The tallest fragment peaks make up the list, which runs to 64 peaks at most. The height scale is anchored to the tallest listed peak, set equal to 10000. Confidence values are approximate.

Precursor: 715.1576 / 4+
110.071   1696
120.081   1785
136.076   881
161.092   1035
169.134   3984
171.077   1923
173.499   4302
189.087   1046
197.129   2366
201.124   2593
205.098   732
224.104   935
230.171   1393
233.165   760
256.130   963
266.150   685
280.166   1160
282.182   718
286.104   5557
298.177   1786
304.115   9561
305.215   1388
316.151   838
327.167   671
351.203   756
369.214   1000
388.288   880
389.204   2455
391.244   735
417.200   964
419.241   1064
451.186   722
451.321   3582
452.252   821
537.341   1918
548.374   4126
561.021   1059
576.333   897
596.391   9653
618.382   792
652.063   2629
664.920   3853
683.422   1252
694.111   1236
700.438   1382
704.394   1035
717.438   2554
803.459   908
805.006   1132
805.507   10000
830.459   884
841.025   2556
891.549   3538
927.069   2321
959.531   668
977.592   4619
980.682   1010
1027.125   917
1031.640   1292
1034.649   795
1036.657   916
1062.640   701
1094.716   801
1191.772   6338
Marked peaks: 451.321 = y1 | 548.374 = y2 | 980.682 = y3 | 1094.716 = y4 | 1191.772 = y5 | 596.391 = y5++ | 664.920 = y6++ | 700.438 = y7++ | 805.507 = y9++ | 537.341 = y9+++ | 841.025 = y10++ | 561.021 = y10+++ | 891.549 = y11++ | 927.069 = y12++ | 618.382 = y12+++ | 977.592 = y13++ | 652.063 = y13+++ | 1027.125 = y14++ | 717.438 = y15+++ | 189.087 = b2 | 304.115 = b3 | 417.200 = b4 | 171.077 = b2-H2O | 286.104 = b3-H2O | 161.092 = a2 | 389.204 = a4 | 169.134 = PV-CO internal | 197.129 = PV internal | 201.124 = VT internal | 205.098 = FG internal | 280.166 = PVT-H2O internal | 282.182 = APL internal | 298.177 = PVT internal | 316.151 = SDI internal | 369.214 = PVTA internal | 419.241 = PLAH internal | 110.071 = immonium H | 120.081 = immonium F | 305.215 = whole tag
Rank 1: TSDIFGSPVTATAPLAHPNK[TMTpro]PK[TMTpro]
How sure: 0.99
Modified residues: a TMTpro tag on K20 and a TMTpro tag on K22
Formula: C117[13C]14H211N29[15N]4O37
Calculated monoisotopic mass: 2856.5995 Da
Cleavages seen: 17 of 21
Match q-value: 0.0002
Protein: Jupiter microtubule associated homolog 2 (Jpt2, Q6PGH2)
Protein positions: 91-112
Observed mass: 2856.601 Da
Order not shown by the fragments: T1-S2, F5-S7, P14-L15

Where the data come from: Sample species: Mus musculus. The digest was prepared with trypsin. Instrument: Orbitrap Fusion (fragmentation by HCD).